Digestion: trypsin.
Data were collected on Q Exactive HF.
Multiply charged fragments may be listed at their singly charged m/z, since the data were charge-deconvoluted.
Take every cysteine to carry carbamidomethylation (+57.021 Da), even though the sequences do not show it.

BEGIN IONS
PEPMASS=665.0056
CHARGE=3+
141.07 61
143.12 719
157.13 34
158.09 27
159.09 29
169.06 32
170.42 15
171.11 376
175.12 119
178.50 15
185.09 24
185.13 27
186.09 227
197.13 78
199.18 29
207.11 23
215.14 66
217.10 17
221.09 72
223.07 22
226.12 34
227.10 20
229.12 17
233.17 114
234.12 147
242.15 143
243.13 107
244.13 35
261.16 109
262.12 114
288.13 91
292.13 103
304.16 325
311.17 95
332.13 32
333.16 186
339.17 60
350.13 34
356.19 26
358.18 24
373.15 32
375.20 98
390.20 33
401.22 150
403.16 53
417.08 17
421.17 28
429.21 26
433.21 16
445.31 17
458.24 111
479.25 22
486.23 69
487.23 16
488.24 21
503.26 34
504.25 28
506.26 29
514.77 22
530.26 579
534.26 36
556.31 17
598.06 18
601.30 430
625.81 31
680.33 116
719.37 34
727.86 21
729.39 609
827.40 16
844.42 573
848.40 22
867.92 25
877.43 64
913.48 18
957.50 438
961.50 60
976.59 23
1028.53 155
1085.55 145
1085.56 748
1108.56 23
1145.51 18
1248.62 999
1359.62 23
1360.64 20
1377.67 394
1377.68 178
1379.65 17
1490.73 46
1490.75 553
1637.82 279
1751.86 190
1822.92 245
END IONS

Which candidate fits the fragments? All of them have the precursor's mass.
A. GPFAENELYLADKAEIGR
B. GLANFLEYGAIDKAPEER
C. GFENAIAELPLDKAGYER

B.

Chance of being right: 0.99
Assigned peaks: 175.12 y1 | 304.16 y2 | 530.26 y4 | 601.30 y5 | 729.39 y6 | 844.42 y7 | 957.50 y8 | 479.25 y8²⁺ | 1028.53 y9 | 514.77 y9²⁺ | 1085.56 y10 | 1248.62 y11 | 1377.67 y12 | 1490.75 y13 | 1637.82 y14 | 1751.86 y15 | 1822.92 y16 | 171.11 b2 | 242.15 b3 | 356.19 b4 | 503.26 b5 | 158.09 y1-NH3 | 827.40 y7-NH3 | 506.26 y9-NH3²⁺ | 1360.64 y12-NH3 | 680.33 y12-H2O²⁺ | 867.92 y15-NH3²⁺ | 339.17 b4-NH3 | 486.23 b5-NH3 | 143.12 a2 | 157.13 int(LA-CO) | 185.13 int(LA) | 186.09 int(AN) | 215.14 int(LE-CO) | 221.09 int(YG) | 227.10 int(PE) | 229.12 int(ID) | 233.17 int(FL-CO) | 234.12 int(NF-CO) | 243.13 int(LE) | 244.13 int(DK) | 261.16 int(FL) | 262.12 int(NF) | 292.13 int(YGA) | 332.13 int(EYG-H2O) | 333.16 int(ANF) | 350.13 int(EYG) | 375.20 int(NFL) | 390.20 int(FLE) | 421.17 int(EYGA) | 504.25 int(NFLE)